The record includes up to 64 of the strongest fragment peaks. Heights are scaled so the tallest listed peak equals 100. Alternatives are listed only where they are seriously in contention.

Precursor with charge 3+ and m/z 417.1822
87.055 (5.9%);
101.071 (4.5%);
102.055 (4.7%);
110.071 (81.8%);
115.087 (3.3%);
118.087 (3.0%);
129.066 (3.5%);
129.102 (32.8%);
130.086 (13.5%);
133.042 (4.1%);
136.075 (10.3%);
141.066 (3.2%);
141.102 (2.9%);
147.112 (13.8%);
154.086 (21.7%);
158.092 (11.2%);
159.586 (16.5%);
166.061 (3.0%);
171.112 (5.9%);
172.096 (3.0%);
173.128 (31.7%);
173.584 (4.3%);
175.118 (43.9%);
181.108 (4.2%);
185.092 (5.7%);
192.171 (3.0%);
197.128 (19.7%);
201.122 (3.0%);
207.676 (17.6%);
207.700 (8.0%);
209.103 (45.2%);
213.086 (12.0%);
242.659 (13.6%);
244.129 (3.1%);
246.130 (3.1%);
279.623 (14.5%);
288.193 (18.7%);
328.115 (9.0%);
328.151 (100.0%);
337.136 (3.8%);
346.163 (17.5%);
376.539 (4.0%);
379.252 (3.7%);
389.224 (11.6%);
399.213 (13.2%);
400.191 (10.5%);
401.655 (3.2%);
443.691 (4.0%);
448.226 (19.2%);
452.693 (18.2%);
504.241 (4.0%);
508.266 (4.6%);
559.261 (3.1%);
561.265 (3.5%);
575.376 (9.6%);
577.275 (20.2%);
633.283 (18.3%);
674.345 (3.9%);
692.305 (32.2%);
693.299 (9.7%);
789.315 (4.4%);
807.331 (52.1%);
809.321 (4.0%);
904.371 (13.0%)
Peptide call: HAHPDDEC[Carbamidomethyl]LR
Certainty: fairly high, 90%
Alternative assignments: nothing close
Modified residues: carbamidomethylation on C8 | Elemental formula: C50H76N18O18S | Calculated monoisotopic mass: 1248.5306 Da | Mass error: -4.6 ppm | Backbone bonds with an ion: 7 of 9 | From protein: LmbE family protein (RAM_35985, A0A9R0P3Q7) | Peptide ends: one end was not made by the enzyme | Residues whose order the peaks leave open: H1-A2, C8-L9
Ions assigned: 102.055 [imm. E], 110.071 [imm. H], 133.042 [imm. C(cam)], 158.092 [y1-NH3], 173.584 [b3 2+], 175.118 [y1], 181.108 [a2], 185.092 [int PD-CO], 209.103 [b2], 213.086 [int PD], 279.623 [b5 2+], 328.115 [int PDD], 328.151 [b3-H2O], 337.136 [b6 2+], 346.163 [b3], 401.655 [b7 2+], 443.691 [y7-H2O 2+], 448.226 [y3], 452.693 [y7 2+], 559.261 [y4-H2O], 577.275 [y4], 692.305 [y5], 789.315 [y6-H2O], 807.331 [y6], 904.371 [y7]

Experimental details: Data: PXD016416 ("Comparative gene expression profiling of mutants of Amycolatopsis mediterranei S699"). The specimen is from Amycolatopsis mediterranei S699. Experimental condition: material: cells. For digestion, trypsin was used. MS used: Q Exactive.